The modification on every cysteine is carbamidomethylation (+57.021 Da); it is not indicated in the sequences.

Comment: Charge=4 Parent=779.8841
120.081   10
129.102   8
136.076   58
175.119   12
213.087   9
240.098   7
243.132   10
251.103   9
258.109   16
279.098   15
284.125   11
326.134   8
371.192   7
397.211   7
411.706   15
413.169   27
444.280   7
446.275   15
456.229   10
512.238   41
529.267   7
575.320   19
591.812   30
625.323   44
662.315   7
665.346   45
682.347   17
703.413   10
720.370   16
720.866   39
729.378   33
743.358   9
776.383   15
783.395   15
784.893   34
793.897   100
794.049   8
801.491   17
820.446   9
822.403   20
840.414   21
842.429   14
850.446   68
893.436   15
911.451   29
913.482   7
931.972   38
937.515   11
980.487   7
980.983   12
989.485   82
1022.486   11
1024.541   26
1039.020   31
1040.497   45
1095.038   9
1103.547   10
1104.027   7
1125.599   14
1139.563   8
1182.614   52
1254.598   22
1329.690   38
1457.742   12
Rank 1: PDAEVLGTGAEVDYLEQFGTSSFKESALR
Est. probability: 0.60
Also possible: DPAEVLGTGAEVDYLEQFGTSSFKESALR, probability 0.15; anything else, probability 0.25
The order of two neighbouring residues is in doubt.
Neutral mass: 3115.507 Da
Peak assignments for the leading candidate:
* 120.081 = immonium F
* 136.076 = immonium Y
* 175.119 = y1
* 213.087 = b2
* 240.098 = int. EQ-H2O
* 251.103 = int. DY-CO
* 258.109 = int. EQ
* 279.098 = int. DY
* 284.125 = b3
* 371.192 = int. LEQ
* 413.169 = b4
* 446.275 = y4
* 512.238 = b5
* 575.320 = y5
* 591.812 = y11²⁺
* 625.323 = b6
* 665.346 = y12²⁺
* 682.347 = b7
* 703.413 = y6
* 720.370 = y13-H2O²⁺
* 720.866 = y13-NH3²⁺
* 729.378 = y13²⁺
* 783.395 = b8
* 784.893 = y14-H2O²⁺
* 793.897 = y14²⁺
* 822.403 = b9-H2O
* 840.414 = b9
* 850.446 = y15²⁺
* 893.436 = b10-H2O
* 911.451 = b10
* 931.972 = y16²⁺
* 937.515 = y8
* 980.487 = y17-H2O²⁺
* 980.983 = y17-NH3²⁺
* 989.485 = y17²⁺
* 1022.486 = b11-H2O
* 1024.541 = y9
* 1039.020 = y18²⁺
* 1040.497 = b11
* 1095.038 = y19-NH3²⁺
* 1103.547 = y19²⁺
* 1125.599 = y10
* 1139.563 = b12
* 1182.614 = y11
* 1254.598 = b13
* 1329.690 = y12
* 1457.742 = y13

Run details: Sample: Homo sapiens. Recorded for this sample: strain: HAP1; material: cells; genotype: ADO knockout, transfected with JUNB-FLAG plasmid; health: chronic myelogenous leukemia derived cell line; treatment: non-targeting control siRNA; dose: 25 nM siRNA; medium: IMDM; extract: JUNB-FLAG immunoprecipitation (Flag-Trap), Arg-C digest. Fragmentation was carried out by HCD, with Orbitrap Eclipse as the instrument.